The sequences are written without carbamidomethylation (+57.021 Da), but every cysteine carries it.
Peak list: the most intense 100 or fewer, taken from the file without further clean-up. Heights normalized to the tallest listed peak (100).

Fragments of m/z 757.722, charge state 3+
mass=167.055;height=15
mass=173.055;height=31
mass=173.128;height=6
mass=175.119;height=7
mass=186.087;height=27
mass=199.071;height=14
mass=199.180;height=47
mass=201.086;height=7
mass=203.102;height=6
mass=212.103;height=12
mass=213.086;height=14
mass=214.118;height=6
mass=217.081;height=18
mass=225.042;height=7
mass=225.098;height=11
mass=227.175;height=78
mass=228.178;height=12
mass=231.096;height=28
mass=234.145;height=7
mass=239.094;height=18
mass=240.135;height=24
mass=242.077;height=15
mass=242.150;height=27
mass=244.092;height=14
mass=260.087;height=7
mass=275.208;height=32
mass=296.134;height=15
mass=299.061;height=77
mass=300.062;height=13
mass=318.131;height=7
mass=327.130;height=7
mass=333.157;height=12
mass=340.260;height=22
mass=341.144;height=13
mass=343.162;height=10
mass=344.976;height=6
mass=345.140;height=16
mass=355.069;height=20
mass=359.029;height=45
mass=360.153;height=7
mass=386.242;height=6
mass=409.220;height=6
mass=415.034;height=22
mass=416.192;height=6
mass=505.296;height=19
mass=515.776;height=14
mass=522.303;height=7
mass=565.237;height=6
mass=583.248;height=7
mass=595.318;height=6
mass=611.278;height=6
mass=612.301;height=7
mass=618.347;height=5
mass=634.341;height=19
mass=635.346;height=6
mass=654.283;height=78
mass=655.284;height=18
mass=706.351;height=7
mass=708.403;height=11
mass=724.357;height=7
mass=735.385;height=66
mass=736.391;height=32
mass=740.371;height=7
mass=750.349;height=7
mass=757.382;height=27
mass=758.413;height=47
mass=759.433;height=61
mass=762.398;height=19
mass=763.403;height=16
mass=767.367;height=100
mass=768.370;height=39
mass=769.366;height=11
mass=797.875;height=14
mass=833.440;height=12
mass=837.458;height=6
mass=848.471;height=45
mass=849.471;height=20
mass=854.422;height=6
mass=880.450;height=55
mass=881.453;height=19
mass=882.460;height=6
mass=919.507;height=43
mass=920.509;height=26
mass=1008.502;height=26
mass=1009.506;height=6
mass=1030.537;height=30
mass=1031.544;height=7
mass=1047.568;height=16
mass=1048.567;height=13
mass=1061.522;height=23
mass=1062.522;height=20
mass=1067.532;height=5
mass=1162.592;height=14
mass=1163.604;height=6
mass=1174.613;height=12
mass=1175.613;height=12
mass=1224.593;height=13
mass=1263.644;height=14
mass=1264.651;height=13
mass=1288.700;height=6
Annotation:
275.208: y2
505.296: y4
634.341: y5
735.385: y6
848.471: y7
919.507: y8
1047.568: y9
1162.592: y10
1263.644: y11
173.055: b1
260.087: b2
583.248: b5
654.283: b6
767.367: b7
880.450: b8
1008.502: b9
1224.593: b11
386.242: y3-H2O
1030.537: y9-NH3
515.776: y9-NH3++
242.077: b2-H2O
341.144: b3-H2O
565.237: b5-H2O
199.071: int. TD-H2O
199.180: int. IL-CO
203.102: int. TE-CO
213.086: int. TE-H2O
217.081: int. TD
225.098: int. SH
227.175: int. IL
231.096: int. TE
242.150: int. LQ
244.092: int. DQ
296.134: int. SHA
327.130: int. QTD-H2O
345.140: int. QTD
409.220: int. SHAI
228.178: int. IL isotope
635.346: y5 isotope
655.284: b6 isotope
736.391: y6 isotope
768.370: b7 isotope
849.471: y7 isotope
881.453: b8 isotope
882.460: b8 2nd isotope
920.509: y8 isotope
1009.506: b9 isotope
1031.544: y9-NH3 isotope
1048.567: y9 isotope
1163.604: y10 isotope
1264.651: y11 isotope
Sequence: [Carbamyl]-ESVSHAILQTDQALTETEKK
P(correct): 99%
Elemental formula: C95H159N27O37
Calculated mass: 2270.1390 Da
Share of listed intensity explained: 61%
Protein's organism: Homo sapiens
Neutral mass: 2270.144 Da
Stretches of unproven order: V3-H5, T17-E18

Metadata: The analysed material came from Homo sapiens. Conditions of this sample: material: lung tissue; clinical group: lung squamous cell carcinoma tumor; method: label-free LC-MS/MS, Q Exactive, basic reversed-phase fractionation; fraction: bRPLC fraction 09. Peptides were produced with trypsin as the protease. Note that fragmentation was by HCD.